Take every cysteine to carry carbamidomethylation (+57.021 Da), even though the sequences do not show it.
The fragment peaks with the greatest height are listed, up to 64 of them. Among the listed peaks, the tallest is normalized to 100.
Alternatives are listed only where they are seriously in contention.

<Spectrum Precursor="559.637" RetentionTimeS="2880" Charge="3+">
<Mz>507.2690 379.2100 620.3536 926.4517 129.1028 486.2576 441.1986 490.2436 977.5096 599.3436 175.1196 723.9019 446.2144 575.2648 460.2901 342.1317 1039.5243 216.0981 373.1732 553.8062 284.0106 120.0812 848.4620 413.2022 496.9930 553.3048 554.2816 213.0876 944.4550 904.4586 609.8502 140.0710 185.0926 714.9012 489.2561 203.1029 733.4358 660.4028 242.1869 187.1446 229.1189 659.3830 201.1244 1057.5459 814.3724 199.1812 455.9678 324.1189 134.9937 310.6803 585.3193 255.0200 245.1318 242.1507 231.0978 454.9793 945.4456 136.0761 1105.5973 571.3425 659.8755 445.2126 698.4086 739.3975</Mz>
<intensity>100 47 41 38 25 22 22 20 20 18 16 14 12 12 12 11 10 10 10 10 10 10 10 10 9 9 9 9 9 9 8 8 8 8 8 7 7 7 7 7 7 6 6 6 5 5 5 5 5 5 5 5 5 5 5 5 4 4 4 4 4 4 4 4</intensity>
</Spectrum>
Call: ETEVLKEDIIQGFR
ID confidence: high, 99%
Also possible: none found
Calculated monoisotopic mass: 1675.8781 Da
Taxon: Homo sapiens
Order not fixed by the main ion series: E1-T2, G12-F13
What each peak is: 175.1196 (y1+); 379.2100 (y3+); 507.2690 (y4+); 620.3536 (y5+); 310.6803 (y5++); 733.4358 (y6+); 848.4620 (y7+); 977.5096 (y8+); 489.2561 (y8++); 1105.5973 (y9+); 553.3048 (y9++); 609.8502 (y10++); 659.3830 (y11++); 723.9019 (y12++); 231.0978 (b2+); 944.4550 (b8+); 1057.5459 (b9+); 490.2436 (y4-NH3+); 714.9012 (y12-H2O++); 213.0876 (b2-H2O+); 342.1317 (b3-H2O+); 441.1986 (b4-H2O+); 554.2816 (b5-H2O+); 926.4517 (b8-H2O+); 1039.5243 (b9-H2O+); 203.1029 (a2+); 201.1244 (int. EV-CO); 229.1189 (int. EV); 242.1507 (int. IQ); 242.1869 (int. LK); 373.1732 (int. KED); 486.2576 (int. LKED); 120.0812 (imm(F)); 553.8062 (y9++ isotope)

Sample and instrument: Source species: Homo sapiens. Fragmented using HCD.